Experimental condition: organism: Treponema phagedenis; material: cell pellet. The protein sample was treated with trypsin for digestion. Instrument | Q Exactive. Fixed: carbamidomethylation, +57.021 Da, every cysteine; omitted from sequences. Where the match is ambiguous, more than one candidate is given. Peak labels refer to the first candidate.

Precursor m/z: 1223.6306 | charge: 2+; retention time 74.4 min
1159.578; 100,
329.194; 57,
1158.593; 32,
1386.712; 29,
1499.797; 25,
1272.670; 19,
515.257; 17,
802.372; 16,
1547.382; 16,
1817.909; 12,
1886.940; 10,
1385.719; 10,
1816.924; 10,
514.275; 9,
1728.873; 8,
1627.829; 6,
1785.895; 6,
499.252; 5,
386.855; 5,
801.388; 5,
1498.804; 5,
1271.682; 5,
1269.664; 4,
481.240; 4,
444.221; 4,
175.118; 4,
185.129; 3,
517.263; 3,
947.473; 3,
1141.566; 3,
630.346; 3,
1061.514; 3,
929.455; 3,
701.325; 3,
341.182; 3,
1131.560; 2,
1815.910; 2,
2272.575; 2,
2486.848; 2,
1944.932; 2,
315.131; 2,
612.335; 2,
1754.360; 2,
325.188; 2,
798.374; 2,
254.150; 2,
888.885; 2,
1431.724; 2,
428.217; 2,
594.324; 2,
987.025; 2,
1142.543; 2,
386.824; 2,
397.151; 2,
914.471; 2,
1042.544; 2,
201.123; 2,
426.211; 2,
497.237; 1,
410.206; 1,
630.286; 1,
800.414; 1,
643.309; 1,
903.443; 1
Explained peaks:
1159.58  y11
329.19  y3
1158.59  y23-NH3++
1386.71  y13
1499.80  y14
1272.67  y12
515.26  y5
802.37  y8
1816.92  y17
1269.66  b13-H2O
444.22  y4
175.12  y1
185.13  b2
947.47  b10
1141.57  y11-H2O
630.35  b7
929.46  b10-H2O
701.33  y7
1131.56  y22++
612.34  b7-H2O
325.19  internal NLP
1142.54  y11-NH3
1042.54  b11-H2O
201.12  internal LS
426.21  y4-H2O
630.29  y6
800.41  b9-H2O
Top hit: IALSSSASTEINLPFITADAN(deam)GPR
Confidence in the match: 0.99
Intensity explained: 70% | Bond coverage: 13 of 23 | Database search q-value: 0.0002 | Measured neutral mass: 2445.247 Da | Order not shown by the fragments: I1-A2, L3-A7, S8-E10, P14-I16, G22-P23